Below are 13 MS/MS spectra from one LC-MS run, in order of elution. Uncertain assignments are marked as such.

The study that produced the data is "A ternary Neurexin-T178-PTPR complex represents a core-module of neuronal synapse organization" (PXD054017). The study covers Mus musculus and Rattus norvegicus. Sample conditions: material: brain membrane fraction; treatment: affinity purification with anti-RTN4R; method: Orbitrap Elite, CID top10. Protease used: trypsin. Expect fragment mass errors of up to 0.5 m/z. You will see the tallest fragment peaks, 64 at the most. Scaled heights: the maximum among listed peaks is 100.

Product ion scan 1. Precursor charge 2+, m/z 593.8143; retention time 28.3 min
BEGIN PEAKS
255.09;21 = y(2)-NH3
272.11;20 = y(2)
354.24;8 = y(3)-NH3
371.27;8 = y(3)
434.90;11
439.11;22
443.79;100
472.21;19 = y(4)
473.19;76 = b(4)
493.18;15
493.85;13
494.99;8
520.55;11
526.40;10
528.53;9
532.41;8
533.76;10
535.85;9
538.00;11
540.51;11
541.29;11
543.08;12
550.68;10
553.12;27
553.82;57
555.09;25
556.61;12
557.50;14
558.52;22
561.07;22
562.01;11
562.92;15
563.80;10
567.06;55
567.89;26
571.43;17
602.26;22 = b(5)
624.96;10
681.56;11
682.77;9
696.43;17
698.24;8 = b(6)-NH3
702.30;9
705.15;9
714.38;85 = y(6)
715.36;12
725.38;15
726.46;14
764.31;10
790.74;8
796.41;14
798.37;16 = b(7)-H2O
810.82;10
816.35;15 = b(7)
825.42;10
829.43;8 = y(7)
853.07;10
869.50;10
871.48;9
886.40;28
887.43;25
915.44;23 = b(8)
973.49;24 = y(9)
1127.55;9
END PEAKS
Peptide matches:
- [+57.0215]-RGSDELTVPR (prob. 45%)
- RGSD[+57.0215]ELTVPR (prob. 25%)

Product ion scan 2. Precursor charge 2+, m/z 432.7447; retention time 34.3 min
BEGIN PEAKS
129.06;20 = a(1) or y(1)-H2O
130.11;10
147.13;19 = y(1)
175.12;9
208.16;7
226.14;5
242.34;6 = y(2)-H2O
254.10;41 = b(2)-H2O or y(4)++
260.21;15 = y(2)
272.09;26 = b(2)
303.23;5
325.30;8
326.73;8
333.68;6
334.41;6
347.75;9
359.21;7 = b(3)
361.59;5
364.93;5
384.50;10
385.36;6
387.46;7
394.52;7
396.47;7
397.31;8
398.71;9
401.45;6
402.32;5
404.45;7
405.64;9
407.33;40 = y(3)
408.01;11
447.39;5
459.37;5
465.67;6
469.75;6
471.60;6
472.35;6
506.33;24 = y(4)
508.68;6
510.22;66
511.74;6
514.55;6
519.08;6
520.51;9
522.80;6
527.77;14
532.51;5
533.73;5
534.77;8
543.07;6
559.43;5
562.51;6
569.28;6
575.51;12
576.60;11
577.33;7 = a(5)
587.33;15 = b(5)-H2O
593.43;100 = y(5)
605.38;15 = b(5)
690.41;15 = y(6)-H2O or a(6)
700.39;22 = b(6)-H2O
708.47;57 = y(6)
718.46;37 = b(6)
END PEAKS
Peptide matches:
- [+27.9949]-KDSVFIK (prob. 85%)

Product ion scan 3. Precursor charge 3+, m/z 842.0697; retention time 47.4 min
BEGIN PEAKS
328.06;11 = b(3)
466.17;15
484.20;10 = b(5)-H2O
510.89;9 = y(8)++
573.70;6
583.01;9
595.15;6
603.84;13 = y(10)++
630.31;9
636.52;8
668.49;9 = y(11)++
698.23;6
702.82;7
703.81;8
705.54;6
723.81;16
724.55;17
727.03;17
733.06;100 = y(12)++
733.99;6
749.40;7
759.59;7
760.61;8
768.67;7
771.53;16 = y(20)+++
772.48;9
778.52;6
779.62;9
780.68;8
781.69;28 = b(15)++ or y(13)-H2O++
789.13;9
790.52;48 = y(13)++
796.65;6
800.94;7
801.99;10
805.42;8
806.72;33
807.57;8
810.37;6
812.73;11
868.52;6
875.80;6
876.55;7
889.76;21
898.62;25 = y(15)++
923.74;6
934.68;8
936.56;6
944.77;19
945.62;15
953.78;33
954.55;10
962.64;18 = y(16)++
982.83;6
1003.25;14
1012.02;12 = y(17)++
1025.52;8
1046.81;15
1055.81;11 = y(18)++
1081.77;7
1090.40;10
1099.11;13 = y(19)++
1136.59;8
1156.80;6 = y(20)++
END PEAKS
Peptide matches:
- [+27.9949]-IADSSVQTDDEEGEGRYLVTRR (prob. 85%)

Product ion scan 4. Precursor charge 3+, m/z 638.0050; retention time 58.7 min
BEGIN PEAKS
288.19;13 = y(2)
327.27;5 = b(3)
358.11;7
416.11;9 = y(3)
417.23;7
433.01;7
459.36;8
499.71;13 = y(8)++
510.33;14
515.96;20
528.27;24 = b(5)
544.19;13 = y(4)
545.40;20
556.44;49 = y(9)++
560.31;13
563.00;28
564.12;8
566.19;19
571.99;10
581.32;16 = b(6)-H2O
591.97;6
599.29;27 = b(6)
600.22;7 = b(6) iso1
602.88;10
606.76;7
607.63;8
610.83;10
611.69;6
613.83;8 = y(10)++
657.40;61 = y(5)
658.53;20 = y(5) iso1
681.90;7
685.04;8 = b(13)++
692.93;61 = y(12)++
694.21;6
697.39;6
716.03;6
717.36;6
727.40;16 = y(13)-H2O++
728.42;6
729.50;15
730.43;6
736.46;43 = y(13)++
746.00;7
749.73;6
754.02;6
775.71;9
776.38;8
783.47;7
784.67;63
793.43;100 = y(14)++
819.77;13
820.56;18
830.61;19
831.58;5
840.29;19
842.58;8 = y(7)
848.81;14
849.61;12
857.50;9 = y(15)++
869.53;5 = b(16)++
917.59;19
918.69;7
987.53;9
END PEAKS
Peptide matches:
- [+27.9949]-GLQNSASDLRGQLQQLR (prob. 90%)

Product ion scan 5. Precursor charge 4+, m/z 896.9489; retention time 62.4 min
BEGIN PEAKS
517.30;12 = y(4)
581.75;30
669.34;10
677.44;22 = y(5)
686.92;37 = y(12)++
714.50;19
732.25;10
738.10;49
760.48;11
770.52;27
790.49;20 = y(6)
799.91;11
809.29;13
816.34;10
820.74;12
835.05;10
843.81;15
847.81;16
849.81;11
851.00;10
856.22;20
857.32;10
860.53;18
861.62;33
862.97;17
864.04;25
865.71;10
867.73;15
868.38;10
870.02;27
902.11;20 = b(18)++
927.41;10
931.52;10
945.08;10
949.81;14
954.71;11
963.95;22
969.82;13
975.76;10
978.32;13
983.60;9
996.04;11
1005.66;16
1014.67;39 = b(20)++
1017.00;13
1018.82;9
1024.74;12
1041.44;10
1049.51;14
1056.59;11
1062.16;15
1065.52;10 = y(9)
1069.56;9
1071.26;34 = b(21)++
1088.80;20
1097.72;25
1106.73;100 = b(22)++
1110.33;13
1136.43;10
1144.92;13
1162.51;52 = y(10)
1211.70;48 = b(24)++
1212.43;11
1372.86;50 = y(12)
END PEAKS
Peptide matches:
- SPSVSPDRGSTPTSPYSVPQIAPLPSSTLC[+57.0215]PIC[+57.0215]K isolated at M+1 (prob. 90%)

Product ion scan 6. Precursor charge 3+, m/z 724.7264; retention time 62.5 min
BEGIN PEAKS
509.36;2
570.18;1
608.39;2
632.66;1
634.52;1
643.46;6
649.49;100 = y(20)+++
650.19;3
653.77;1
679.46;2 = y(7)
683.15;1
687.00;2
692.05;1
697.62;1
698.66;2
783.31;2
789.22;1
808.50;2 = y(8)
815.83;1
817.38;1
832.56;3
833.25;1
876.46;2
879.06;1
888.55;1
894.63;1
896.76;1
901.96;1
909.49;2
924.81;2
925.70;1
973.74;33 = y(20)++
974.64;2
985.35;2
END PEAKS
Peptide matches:
- ILPGGAAEQAGK[+57.0215]LTEAVSAFGK (prob. 45%)
- ILPGGAAE[+57.0215]QAGKLTEAVSAFGK (prob. 25%)

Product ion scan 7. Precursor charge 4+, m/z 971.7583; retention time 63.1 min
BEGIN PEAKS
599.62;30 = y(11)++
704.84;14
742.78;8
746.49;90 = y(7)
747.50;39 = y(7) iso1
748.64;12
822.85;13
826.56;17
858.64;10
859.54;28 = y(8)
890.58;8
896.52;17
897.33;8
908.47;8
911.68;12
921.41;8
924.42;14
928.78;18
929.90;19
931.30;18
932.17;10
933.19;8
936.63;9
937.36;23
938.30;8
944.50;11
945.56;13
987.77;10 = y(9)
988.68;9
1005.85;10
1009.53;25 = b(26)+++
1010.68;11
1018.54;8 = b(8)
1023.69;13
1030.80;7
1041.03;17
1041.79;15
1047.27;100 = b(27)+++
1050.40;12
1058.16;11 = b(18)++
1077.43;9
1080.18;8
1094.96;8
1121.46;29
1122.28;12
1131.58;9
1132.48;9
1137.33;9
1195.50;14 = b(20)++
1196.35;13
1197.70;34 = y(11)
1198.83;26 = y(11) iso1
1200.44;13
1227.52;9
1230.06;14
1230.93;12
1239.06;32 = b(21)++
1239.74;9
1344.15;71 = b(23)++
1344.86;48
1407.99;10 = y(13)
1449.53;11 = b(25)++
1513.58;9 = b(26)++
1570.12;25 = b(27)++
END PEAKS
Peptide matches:
- SREQQPYEGNIN[+0.9840]KVTIQQFQSPLPIQIPSSQATR (prob. 35%)
- SREQQPYEGN[+0.9840]INKVTIQQFQSPLPIQIPSSQATR (prob. 30%)
- SREQQ[+0.9840]PYEGNINKVTIQQFQSPLPIQIPSSQATR (prob. 10%)
- SREQ[+0.9840]QPYEGNINKVTIQQFQSPLPIQIPSSQATR (prob. 10%)

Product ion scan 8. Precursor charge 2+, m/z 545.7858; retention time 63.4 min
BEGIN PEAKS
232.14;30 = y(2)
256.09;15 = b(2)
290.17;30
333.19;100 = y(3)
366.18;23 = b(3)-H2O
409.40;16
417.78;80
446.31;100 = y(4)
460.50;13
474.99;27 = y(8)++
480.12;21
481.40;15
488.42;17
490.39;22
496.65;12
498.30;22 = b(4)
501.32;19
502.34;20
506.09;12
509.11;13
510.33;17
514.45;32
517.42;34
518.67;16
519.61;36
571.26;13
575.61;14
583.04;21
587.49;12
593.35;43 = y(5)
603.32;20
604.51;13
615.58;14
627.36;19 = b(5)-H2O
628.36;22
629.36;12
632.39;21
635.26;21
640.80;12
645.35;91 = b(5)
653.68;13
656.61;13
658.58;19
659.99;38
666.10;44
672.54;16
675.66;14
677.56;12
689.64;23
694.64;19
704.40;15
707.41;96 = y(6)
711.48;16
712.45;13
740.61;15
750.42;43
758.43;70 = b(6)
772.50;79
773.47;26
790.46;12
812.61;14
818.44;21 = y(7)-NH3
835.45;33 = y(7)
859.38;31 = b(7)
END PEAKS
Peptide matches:
- [+27.9949]-NLQNFITGR (prob. 85%)

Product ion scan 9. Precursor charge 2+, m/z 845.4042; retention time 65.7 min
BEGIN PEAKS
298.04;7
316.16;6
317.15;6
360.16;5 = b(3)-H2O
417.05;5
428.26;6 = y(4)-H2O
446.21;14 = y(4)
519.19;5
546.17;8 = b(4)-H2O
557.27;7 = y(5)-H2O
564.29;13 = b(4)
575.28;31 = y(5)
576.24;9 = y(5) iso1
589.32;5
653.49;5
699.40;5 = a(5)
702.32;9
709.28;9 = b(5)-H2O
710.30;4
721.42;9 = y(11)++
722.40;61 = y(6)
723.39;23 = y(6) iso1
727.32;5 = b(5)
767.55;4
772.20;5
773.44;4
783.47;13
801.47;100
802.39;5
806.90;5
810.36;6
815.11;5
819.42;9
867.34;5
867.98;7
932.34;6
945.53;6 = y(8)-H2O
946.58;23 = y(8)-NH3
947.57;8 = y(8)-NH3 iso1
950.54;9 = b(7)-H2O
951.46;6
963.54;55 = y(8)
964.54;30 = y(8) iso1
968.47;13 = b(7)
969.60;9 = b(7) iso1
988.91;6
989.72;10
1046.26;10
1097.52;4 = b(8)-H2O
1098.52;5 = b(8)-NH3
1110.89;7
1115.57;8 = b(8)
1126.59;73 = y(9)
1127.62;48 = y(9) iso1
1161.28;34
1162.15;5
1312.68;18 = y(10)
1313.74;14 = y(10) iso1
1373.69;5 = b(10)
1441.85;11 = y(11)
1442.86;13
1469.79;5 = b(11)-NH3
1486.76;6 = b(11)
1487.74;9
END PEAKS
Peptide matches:
- FTEE[+57.0215]YQLFEELGK (prob. 85%)

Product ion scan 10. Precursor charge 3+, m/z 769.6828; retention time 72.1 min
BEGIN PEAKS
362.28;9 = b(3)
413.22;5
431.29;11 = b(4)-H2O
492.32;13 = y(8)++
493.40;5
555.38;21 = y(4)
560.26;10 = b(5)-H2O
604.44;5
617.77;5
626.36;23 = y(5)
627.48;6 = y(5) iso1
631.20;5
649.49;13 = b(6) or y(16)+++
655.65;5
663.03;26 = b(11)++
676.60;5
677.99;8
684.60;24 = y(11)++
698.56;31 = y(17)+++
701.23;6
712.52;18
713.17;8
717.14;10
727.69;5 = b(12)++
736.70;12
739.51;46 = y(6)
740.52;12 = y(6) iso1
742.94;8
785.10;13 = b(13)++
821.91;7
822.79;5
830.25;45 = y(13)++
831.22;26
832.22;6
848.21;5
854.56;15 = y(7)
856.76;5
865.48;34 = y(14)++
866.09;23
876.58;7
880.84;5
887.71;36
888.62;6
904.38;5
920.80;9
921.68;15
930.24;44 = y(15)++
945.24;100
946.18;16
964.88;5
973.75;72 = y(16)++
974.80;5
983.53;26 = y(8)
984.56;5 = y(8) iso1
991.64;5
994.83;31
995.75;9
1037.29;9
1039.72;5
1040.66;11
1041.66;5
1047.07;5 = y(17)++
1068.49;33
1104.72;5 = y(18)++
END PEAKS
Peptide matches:
- [+27.9949]-ADFSEAYKRLDEDLAGYC[+57.0215]R (prob. 85%)

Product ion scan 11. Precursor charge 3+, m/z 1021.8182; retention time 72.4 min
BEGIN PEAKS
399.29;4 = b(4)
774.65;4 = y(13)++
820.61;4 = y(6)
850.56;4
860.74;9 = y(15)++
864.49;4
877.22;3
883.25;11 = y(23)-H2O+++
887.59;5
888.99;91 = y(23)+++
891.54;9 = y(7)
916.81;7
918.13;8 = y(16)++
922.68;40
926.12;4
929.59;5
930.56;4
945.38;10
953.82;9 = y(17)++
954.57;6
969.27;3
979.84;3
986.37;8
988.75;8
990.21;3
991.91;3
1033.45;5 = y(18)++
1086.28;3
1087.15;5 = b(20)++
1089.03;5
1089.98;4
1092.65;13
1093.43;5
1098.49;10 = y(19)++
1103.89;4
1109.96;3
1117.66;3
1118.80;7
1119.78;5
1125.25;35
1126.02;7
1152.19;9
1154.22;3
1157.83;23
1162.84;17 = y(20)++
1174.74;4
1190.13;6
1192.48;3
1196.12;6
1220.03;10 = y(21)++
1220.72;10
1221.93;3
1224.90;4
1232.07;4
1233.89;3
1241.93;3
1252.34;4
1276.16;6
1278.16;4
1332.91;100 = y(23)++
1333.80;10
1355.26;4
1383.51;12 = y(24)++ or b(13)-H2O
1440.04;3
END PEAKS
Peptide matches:
- ALLTPQ[+0.9840]DEEC[+57.0215]ADGDTEVDVIAEQLKFR (prob. 55%)

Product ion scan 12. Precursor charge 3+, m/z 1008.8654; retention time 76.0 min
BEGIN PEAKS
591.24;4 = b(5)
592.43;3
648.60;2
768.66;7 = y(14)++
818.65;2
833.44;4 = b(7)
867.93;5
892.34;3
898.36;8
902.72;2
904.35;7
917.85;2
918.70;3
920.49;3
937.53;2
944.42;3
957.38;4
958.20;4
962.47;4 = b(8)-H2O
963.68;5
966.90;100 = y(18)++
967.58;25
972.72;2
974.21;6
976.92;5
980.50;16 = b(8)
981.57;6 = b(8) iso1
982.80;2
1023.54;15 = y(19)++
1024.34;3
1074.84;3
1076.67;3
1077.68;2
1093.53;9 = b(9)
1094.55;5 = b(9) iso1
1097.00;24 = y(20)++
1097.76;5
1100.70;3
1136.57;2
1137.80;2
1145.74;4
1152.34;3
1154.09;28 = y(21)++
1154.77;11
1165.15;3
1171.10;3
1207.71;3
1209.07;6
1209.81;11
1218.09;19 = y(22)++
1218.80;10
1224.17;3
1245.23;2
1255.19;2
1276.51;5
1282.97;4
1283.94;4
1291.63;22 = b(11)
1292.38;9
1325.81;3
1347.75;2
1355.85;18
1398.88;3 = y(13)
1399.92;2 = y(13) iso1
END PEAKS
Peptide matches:
- [+27.9949]-TSVQFQNFLPTVVHPGDLQTQLAVQTK (prob. 35%)

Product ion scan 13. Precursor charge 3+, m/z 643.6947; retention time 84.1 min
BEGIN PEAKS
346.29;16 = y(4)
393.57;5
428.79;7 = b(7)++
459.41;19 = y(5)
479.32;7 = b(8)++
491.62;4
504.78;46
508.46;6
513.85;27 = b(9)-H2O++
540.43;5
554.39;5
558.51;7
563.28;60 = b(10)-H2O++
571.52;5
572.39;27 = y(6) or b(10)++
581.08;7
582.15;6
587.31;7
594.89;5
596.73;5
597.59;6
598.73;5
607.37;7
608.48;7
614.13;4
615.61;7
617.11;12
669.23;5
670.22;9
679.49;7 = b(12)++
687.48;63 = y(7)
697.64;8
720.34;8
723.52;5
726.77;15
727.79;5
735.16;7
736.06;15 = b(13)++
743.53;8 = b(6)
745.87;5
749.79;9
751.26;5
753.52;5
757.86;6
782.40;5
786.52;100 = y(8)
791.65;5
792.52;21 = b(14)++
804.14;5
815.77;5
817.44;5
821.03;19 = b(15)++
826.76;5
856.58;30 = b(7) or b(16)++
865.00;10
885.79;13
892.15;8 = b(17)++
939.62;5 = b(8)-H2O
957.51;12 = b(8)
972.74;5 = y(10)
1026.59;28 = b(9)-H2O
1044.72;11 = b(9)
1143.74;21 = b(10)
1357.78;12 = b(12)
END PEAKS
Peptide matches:
- [+27.9949]-KLPNDFLTSVVDLIGAAK (prob. 60%)